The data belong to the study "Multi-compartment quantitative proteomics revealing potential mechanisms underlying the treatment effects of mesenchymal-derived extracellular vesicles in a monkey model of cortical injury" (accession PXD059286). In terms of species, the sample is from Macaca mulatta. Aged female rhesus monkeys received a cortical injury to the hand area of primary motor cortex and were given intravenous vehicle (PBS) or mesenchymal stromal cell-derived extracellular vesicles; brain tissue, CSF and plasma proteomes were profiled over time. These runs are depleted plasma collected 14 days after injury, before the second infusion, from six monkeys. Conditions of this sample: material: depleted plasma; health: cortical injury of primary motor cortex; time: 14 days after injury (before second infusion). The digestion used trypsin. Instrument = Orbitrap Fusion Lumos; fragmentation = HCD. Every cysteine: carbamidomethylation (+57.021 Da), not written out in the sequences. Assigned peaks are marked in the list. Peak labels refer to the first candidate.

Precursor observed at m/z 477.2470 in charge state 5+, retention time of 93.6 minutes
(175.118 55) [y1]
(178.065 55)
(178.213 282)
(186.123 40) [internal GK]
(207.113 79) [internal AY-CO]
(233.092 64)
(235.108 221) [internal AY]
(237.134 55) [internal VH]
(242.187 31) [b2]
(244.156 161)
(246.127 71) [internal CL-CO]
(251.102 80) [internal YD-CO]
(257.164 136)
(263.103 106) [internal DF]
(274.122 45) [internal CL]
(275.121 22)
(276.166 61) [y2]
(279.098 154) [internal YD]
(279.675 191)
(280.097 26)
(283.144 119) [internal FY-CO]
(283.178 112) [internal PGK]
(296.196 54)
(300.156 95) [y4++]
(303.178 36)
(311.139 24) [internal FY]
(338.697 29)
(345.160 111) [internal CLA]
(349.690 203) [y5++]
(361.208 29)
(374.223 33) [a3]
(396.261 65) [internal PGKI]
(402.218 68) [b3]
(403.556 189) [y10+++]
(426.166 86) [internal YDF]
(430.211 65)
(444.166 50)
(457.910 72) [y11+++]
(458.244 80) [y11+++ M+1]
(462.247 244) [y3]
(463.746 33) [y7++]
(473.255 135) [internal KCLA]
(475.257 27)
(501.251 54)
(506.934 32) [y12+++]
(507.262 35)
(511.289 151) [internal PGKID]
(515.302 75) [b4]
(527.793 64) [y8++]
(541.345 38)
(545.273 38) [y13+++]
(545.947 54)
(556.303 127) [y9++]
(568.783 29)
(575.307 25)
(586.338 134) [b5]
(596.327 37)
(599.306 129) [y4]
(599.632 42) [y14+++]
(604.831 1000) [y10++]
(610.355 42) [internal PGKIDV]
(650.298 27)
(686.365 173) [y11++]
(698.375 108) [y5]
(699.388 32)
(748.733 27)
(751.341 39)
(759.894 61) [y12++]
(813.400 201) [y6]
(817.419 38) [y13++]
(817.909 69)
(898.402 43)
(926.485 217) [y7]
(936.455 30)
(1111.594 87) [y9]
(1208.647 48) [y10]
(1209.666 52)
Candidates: {"LKCLAYDFYPGKIDVHWTR": "high, 99%"}
Modified residues: only the fixed ones
Elemental formula: C112H164N28O28S
Precursor mass error: -0.2 ppm
Cleavages seen: 17 of 18
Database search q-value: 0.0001